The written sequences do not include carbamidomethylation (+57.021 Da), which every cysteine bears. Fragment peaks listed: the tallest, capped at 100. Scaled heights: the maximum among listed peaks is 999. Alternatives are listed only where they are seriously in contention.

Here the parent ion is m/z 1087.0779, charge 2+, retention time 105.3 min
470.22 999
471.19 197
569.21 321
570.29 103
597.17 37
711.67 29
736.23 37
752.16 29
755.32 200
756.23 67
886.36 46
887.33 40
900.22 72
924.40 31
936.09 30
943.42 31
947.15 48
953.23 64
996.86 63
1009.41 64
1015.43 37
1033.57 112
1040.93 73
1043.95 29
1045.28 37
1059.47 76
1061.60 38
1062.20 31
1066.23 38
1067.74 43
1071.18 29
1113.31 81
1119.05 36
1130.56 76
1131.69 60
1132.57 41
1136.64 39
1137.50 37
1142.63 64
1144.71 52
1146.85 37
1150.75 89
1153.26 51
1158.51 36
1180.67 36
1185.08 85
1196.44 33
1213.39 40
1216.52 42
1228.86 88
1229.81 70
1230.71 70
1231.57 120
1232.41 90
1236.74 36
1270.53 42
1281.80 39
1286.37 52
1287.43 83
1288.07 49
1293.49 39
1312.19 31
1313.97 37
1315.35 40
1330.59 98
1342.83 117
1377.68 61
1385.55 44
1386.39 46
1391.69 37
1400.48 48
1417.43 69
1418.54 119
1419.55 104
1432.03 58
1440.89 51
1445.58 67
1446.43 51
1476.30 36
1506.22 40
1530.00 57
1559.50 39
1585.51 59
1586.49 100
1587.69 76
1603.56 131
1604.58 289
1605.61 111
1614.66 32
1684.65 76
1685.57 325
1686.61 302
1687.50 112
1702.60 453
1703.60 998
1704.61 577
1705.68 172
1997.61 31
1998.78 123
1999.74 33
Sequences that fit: {"TLWTILDVTDQ[+0.9840]MWVPVVR": "90%"}
PTMs: deamidation on Q11
Molecular formula: C101H157N23O28S
Monoisotopic mass: 2172.1289 Da
Precursor error: +5.7 ppm
Backbone bonds with an ion: 9 of 17
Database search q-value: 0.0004
Precursor neutral mass: 2172.141 Da
Order not shown by the fragments: T1-L6, T9-D10, P15-V17
Labelled peaks: 470.22 -> y4, 471.19 -> y4 13C, 569.21 -> y5, 570.29 -> y5 13C, 597.17 -> b5-H2O, 755.32 -> y6, 756.23 -> y6 13C, 886.36 -> y7, 924.40 -> b8-H2O, 1015.43 -> y8, 1113.31 -> y9-NH3, 1158.51 -> b10, 1213.39 -> y10-H2O, 1231.57 -> y10, 1232.41 -> y10 13C, 1270.53 -> b11-NH3, 1287.43 -> b11, 1330.59 -> y11, 1400.48 -> b12-H2O, 1418.54 -> b12, 1419.55 -> b12 13C, 1445.58 -> y12, 1446.43 -> y12 13C, 1586.49 -> b13-H2O, 1604.58 -> b13, 1605.61 -> b13 13C, 1703.60 -> b14, 1704.61 -> b14 13C, 1998.78 -> b17, 1999.74 -> b17 13C

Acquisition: For digestion, trypsin was used. Fragmentation technique: CID. Expect fragment mass errors of up to 0.5 m/z.